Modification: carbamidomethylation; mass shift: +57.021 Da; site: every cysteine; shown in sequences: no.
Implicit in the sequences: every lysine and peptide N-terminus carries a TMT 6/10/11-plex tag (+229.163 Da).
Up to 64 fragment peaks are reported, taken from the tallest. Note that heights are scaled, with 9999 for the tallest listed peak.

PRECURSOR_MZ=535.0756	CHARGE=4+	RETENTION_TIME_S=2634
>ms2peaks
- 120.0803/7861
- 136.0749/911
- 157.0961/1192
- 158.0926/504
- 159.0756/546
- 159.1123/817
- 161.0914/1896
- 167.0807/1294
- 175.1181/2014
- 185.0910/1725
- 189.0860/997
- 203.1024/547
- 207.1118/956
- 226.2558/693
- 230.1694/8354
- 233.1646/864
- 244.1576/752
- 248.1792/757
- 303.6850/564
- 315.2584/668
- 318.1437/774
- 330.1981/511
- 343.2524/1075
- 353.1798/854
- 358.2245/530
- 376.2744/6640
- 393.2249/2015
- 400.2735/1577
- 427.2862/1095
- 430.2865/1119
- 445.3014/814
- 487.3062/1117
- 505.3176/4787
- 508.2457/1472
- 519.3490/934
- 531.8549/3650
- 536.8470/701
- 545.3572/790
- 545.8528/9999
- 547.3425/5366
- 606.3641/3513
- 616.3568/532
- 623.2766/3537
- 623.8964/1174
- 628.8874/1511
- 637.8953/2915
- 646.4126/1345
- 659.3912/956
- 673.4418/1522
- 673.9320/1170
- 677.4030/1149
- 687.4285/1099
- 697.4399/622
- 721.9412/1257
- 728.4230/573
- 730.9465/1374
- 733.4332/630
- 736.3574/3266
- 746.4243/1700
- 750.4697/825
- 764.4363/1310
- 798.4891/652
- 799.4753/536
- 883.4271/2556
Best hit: LGFVSKPSVSATEK
Est. probability: 0.99
Modified residues: only the fixed ones; Formula: C89[13C]12H168N19[15N]3O27; Calculated mass: 2136.2763 Da; Error: -1.4 ppm; Share of listed intensity explained: 64%; Cleavages seen: 12 of 13; Source protein: RNA-binding protein 26 (RBM26, Q5T8P6); Taxon: Homo sapiens; Measured neutral mass: 2136.273 Da; Stretches of unproven order: P7-S8
Fragment assignments:
mz,ion
120.0803,imm F
157.0961,internal PS-CO
159.0756,internal SA
167.0807,internal PS-H2O
185.0910,internal PS
230.1694,cleaved tag
244.1576,y2-H2O^2+
303.6850,y3^2+
315.2584,a1
330.1981,y4-H2O^2+
343.2524,b1
376.2744,y1
400.2735,b2
487.3062,y2-H2O
505.3176,y2
519.3490,a3
536.8470,b6-H2O^2+
545.8528,b6^2+
547.3425,b3
606.3641,y3
628.8874,b8-H2O^2+
637.8953,b8^2+
646.4126,b4
659.3912,y4-H2O
677.4030,y4
687.4285,b9^2+
721.9412,b10-H2O^2+
730.9465,b10^2+
733.4332,b5
746.4243,y5-H2O
764.4363,y5

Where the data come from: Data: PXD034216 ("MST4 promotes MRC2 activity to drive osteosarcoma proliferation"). The sample was prepared from Homo sapiens. Recorded for this sample: strain: SaOS-2; material: osteosarcoma cells; tmt mix: MST4 overexpression and empty vector control, three replicates each. The digestion used trypsin. Fragmentation: HCD; instrument: Orbitrap Fusion.